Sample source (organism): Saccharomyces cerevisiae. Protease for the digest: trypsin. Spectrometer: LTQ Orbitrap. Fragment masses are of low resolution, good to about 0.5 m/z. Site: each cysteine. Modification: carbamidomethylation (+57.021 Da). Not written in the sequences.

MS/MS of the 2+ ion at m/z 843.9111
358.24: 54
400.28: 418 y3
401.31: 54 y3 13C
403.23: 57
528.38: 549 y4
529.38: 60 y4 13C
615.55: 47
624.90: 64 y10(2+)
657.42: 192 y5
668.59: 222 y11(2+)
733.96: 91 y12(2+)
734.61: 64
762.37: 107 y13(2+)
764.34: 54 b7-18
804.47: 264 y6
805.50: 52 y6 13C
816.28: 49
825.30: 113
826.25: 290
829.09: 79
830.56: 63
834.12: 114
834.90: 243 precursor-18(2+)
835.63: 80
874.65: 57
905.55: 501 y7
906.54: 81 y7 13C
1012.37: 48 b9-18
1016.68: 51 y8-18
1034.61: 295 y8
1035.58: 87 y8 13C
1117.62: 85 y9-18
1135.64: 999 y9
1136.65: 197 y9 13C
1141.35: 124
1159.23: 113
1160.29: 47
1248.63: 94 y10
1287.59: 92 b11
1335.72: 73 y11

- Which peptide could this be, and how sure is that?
  YGMSITETFEKPQR 99%

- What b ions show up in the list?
  b11.

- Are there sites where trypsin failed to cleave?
  Missed cleavages: none.